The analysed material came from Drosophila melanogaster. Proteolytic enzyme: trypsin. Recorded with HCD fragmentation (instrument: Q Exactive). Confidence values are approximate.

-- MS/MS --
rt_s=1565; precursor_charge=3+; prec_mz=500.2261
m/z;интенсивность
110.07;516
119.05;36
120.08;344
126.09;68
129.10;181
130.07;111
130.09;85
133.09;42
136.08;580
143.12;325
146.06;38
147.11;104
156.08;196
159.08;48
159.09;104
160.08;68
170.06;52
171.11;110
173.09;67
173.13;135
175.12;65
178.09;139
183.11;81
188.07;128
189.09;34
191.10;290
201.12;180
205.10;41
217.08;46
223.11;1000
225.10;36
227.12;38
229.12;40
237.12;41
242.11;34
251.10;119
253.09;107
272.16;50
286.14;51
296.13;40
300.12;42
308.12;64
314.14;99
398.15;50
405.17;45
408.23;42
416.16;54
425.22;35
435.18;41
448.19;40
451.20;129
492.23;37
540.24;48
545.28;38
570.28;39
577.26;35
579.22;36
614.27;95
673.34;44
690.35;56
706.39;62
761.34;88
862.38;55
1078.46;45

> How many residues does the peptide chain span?
It has 13 residues.

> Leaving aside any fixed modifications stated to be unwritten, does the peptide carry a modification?
No, none.

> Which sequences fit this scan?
{"SYGLDTTFYHSAH": "99%"}

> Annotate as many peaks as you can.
{"y1": 156.08, "y2": 227.12, "y3": 314.14, "y4": 451.20, "y5": 614.27, "y6": 761.34, "y7": 862.38, "y9": 1078.46, "b2": 251.10, "b3": 308.12, "y3-H2O": 296.13, "a2": 223.11, "internal GL-CO": 143.12, "internal SA": 159.08, "internal GL": 171.11, "internal DT-CO": 189.09, "internal LD-CO": 201.12, "internal DT": 217.08, "internal HS": 225.10, "internal LD": 229.12, "internal GLD": 286.14, "immonium H": 110.07, "immonium F": 120.08, "immonium Y": 136.08}

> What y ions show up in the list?
y1, y2, y3, y4, y5, y6, y7 and y9.